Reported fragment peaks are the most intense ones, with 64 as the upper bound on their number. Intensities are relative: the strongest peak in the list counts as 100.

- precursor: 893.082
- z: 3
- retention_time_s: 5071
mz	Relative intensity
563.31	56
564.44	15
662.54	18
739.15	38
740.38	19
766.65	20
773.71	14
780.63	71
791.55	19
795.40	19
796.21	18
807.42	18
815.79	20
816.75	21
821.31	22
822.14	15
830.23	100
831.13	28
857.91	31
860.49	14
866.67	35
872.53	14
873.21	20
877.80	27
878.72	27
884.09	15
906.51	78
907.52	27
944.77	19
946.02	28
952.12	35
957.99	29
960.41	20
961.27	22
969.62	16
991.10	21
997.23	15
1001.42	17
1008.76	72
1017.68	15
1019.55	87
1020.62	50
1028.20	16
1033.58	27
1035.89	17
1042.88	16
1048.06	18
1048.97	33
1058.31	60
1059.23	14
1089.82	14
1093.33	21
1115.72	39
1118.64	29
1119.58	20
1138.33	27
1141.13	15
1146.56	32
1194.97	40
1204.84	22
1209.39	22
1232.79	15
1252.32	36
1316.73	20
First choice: LFMSC(+57.02)LHAWGLNEVLDEVC(+57.02)LDR (confidence 0.90)
Mods: carbamidomethylation on C5 and carbamidomethylation on C19
Calculated monoisotopic mass: 2676.2499 Da
Explained intensity: 49%
Cleavages seen: 13 of 21
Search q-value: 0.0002
From protein: WD repeat-containing protein 7 (Wdr7, Q920I9)
Protein's organism: Mus musculus
Peak annotations: y(4) = 563.31 | y(4) M+1 = 564.44 | y(13)^2 = 766.65 | b(13)^2 = 780.63 | y(6) = 791.55 | b(14)^2 = 830.23 | y(7) = 906.51 | y(7) M+1 = 907.52 | b(8) = 960.41 | b(17)^2 = 1008.76 | y(8) = 1019.55 | y(8) M+1 = 1020.62 | b(18)^2 = 1058.31 | y(9) = 1118.64 | y(9) M+1 = 1119.58 | b(19)^2 = 1138.33 | b(9) = 1146.56 | b(20)^2 = 1194.97 | y(20)^2 = 1209.39 | b(21)^2 = 1252.32 | b(11) = 1316.73

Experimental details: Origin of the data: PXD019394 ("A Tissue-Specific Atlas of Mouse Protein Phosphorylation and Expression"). The sample comes from Mus musculus. Conditions of this sample: run type: fraction series; material: brain; extract: whole proteome, in-gel tryptic digest; fraction: 3. Proteins were digested with trypsin. Measured on LTQ Orbitrap (CID). Fragment m/z values are accurate only to about 0.5.